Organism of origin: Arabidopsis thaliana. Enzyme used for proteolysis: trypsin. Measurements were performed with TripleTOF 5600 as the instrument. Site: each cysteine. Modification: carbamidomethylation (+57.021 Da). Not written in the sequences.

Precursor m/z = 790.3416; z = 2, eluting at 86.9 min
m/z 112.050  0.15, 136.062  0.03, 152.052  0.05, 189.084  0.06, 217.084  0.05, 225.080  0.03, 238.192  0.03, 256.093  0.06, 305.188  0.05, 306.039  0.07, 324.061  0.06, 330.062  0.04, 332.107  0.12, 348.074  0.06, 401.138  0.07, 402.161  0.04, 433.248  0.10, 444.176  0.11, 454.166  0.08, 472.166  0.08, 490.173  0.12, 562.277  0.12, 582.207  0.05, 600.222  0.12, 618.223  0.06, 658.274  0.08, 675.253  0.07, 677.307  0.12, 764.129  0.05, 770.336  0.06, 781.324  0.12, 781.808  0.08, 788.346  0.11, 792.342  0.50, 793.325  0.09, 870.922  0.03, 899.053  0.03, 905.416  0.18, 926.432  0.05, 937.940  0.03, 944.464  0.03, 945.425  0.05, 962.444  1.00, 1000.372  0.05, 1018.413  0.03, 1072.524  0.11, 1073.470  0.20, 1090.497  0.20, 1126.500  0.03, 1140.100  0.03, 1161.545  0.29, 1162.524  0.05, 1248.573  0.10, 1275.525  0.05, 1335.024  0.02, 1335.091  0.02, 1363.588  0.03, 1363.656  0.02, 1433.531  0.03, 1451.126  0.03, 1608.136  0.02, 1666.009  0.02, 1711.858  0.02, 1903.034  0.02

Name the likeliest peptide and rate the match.
TDDSAQGLDDEQSAK [99%]

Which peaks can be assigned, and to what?
y9	962.444
y7	792.342
y11	1161.545
y10-17	1073.470
y10	1090.497
y8	905.416
b6-18	600.222
b3	332.107
b5	490.173
y5	562.277
y6	677.307
p-18^2	781.324
b8	788.346
y4	433.248
y12	1248.573
b5-18	472.166
b4-18	401.138
b7	675.253
a2	189.084
b8-18	770.336
b2	217.084
y9-17	945.425
b10-18	1000.372
internal DSAQ	402.161
b10	1018.413
y13	1363.588

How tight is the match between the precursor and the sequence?
m/z (calc) = 790.3395; error = +2.6 ppm.

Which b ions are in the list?
b2, b3, b5, b7, b8 and b10.